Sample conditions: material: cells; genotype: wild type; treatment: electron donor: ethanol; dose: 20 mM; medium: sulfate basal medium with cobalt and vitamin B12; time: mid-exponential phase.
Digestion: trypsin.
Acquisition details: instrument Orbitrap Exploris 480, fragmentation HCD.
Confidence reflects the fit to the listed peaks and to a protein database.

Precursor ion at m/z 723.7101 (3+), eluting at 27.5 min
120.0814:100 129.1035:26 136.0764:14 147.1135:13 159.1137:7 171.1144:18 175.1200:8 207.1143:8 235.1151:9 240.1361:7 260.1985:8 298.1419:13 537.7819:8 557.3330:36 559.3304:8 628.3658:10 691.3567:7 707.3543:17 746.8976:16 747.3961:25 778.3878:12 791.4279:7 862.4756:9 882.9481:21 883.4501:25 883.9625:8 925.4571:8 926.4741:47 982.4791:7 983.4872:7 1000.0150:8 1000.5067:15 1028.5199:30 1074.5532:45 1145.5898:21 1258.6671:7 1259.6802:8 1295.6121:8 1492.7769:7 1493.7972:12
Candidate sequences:
1. LGFSGSQPHLAPDAYAPEALK (confidence 99%)
PTMs: none; Calculated mass: 2168.0902 Da; Intensity explained: 78%; Bonds covered: 14 of 20; Protein: Type I-E CRISPR-associated protein Cse1/CasA (casA, A0A4P6HI22); Location: 77-97; Neutral mass: 2168.108 Da
Identified fragments: 120.0814 Imm-F | 129.1035 y1-H2O | 136.0764 Imm-Y | 147.1135 y1 | 171.1144 b2 | 260.1985 y2 | 298.1419 internal APE | 537.7819 y10(2+) | 557.3330 y5 | 628.3658 y6 | 746.8976 y14(2+) | 747.3961 y14(2+) 13C | 791.4279 y7 | 862.4756 y8 | 882.9481 y17(2+) | 883.4501 y17(2+) 13C | 926.4741 y18(2+) | 1000.0150 y19(2+) | 1028.5199 y20(2+) | 1074.5532 y10 | 1145.5898 y11 | 1258.6671 y12 | 1259.6802 y12 13C | 1492.7769 y14